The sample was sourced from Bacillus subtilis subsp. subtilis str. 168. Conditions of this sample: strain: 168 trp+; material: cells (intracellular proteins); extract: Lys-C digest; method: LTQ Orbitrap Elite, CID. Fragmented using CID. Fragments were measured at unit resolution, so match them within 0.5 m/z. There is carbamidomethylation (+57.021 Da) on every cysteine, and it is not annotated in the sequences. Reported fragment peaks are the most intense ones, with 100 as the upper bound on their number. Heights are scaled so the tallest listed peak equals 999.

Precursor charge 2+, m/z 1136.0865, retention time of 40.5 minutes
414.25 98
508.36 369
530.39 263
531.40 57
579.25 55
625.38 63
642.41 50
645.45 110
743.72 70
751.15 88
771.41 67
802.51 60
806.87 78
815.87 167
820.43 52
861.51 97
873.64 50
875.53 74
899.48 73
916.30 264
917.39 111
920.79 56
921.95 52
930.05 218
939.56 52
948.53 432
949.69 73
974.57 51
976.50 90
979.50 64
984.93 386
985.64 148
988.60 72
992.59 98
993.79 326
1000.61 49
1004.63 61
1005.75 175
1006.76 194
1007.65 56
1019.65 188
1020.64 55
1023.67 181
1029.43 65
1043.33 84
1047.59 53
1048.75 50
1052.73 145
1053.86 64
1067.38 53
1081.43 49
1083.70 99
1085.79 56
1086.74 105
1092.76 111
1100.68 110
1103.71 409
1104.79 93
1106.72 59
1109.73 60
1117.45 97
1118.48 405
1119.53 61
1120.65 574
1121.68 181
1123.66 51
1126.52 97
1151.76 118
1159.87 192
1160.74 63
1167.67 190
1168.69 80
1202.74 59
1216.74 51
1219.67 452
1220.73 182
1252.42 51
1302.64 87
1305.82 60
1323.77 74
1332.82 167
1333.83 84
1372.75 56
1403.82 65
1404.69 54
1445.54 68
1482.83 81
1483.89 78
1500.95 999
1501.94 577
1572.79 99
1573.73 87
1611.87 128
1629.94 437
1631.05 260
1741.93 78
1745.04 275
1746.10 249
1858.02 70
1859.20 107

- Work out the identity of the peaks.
  b3 = 414.25 | y5 = 530.39 | y5 isotope = 531.40 | b5-NH3 = 625.38 | b5 = 642.41 | y6 = 645.45 | y15++ = 751.15 | b6 = 771.41 | y8 = 861.51 | b8 = 939.56 | y9 = 948.53 | y9 isotope = 949.69 | y19++ = 993.79 | y10 = 1019.65 | y10 isotope = 1020.64 | y20++ = 1043.33 | b9 = 1052.73 | b9 isotope = 1053.86 | y11 = 1120.65 | y11 isotope = 1121.68 | a10 = 1123.66 | b10 = 1151.76 | y12-NH3 = 1202.74 | y12 = 1219.67 | y12 isotope = 1220.73 | b12-H2O = 1305.82 | b12 = 1323.77 | y13 = 1332.82 | y13 isotope = 1333.83 | y14 = 1403.82 | y14 isotope = 1404.69 | y15-H2O = 1482.83 | y15 = 1500.95 | y15 isotope = 1501.94 | y16-H2O = 1611.87 | y16 = 1629.94 | y16 isotope = 1631.05 | b16 = 1741.93 | y17 = 1745.04 | y17 isotope = 1746.10 | y18 = 1858.02

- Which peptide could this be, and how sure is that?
  WVQIDEPALVTASSEDVRGAK, probability 0.99

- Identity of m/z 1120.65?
  m/z 1120.65, ion y11, the last 11 residues (TASSEDVRGAK), charge 1+.